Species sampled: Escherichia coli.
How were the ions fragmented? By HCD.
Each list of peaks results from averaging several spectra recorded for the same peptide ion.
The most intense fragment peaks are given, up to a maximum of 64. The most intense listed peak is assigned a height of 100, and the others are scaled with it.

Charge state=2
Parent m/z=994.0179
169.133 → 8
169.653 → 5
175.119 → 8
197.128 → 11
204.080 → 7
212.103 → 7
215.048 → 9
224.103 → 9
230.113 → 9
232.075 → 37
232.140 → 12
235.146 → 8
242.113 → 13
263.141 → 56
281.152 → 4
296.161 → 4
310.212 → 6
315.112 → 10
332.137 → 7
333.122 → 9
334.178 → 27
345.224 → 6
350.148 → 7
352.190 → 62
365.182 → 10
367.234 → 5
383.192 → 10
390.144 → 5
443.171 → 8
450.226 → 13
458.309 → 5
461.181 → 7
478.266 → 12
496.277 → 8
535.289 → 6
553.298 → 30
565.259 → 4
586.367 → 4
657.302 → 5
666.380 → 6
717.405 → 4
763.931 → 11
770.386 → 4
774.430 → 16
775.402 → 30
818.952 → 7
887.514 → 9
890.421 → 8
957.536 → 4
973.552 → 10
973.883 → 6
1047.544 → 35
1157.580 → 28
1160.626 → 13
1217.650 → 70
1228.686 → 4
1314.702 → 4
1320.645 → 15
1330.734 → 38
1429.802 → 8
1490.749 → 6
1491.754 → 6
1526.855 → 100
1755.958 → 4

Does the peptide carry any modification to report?
Yes - carbamidomethylation on C2 and carbamidomethylation on C10.

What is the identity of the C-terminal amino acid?
Arginine, symbol R.

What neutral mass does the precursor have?
1986.021 Da, where the mass equals 2 times (m/z − 1.00728).

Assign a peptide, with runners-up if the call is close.
AC(cam)TQPVLGIC(cam)LGMQLLGR [near certain]

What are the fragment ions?
int. PV-CO	169.13
y1	175.12
int. PV	197.13
a2	204.08
int. TQ-H2O	212.10
int. TQ	230.11
b2	232.08
y2	232.14
int. PVL	310.21
b3-H2O	315.11
b3	333.12
y3	345.22
int. PVLG	367.23
int. C(cam)TQ	390.14
b4-H2O	443.17
y4	458.31
b4	461.18
y5	586.37
b6	657.30
y6	717.41
y14²⁺	763.93
b7	770.39
y7	774.43
y8	887.51
y9	1047.54
y10	1160.63
y11	1217.65
y12	1330.73
y13	1429.80
y14	1526.86

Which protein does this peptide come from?
Imidazole glycerol phosphate synthase subunit HisH (hisH, P60595), residues 68 to 85.

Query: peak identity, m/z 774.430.
At m/z 774.430: y7, corresponding to the last 7 residues (GMQLLGR), charge 1+.

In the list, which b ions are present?
b2, b3, b4, b6 and b7.